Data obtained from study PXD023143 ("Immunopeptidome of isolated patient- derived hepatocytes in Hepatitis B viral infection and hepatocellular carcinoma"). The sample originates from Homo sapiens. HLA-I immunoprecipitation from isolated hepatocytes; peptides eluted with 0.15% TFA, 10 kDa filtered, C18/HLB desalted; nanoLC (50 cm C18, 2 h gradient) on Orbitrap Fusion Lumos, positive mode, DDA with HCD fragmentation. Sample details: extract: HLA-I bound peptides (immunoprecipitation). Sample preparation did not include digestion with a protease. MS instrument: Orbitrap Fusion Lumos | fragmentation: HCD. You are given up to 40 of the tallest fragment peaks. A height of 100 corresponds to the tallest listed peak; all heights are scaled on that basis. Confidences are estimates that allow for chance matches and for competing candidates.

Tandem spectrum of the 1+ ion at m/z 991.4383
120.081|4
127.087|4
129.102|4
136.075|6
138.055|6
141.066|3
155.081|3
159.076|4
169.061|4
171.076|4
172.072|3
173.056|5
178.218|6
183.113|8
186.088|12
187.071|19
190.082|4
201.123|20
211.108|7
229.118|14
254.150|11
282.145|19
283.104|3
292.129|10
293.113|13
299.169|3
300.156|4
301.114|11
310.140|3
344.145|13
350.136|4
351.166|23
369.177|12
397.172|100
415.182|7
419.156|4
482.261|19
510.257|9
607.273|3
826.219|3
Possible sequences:
1) [Gln->pyro-Glu]-QVADIDGQY - 99%
Elemental formula: C43H62N10O17 | Calculated monoisotopic mass: 990.4294 Da | Share of listed intensity explained: 76% | Backbone bonds with an ion: 5 of 8 | From protein: Catenin beta-1 (CTNNB1, P35222) | Protein positions: 78-86 | Taxon: Homo sapiens | Observed mass: 990.431 Da | Stretches of unproven order: Q1-V2, D6-G7, Q8-Y9
Fragment annotation:
120.081|4 (unassigned)
127.087|4 (unassigned)
129.102|4 (unassigned)
136.075|6 (Imm-Y)
138.055|6 (unassigned)
141.066|3 (unassigned)
155.081|3 (unassigned)
159.076|4 (int AD-28)
169.061|4 (unassigned)
171.076|4 (unassigned)
172.072|3 (unassigned)
173.056|5 (int DG)
178.218|6 (unassigned)
183.113|8 (a2)
186.088|12 (int GQ)
187.071|19 (int AD)
190.082|4 (unassigned)
201.123|20 (int DI-28)
211.108|7 (b2)
229.118|14 (int DI)
254.150|11 (a3)
282.145|19 (b3)
283.104|3 (unassigned)
292.129|10 (y2-18)
293.113|13 (unassigned)
299.169|3 (unassigned)
300.156|4 (int ADI)
301.114|11 (int DGQ)
310.140|3 (y2)
344.145|13 (int DID)
350.136|4 (unassigned)
351.166|23 (unassigned)
369.177|12 (a4)
397.172|100 (b4)
415.182|7 (int ADID)
419.156|4 (unassigned)
482.261|19 (a5)
510.257|9 (b5)
607.273|3 (b6-18)
826.219|3 (unassigned)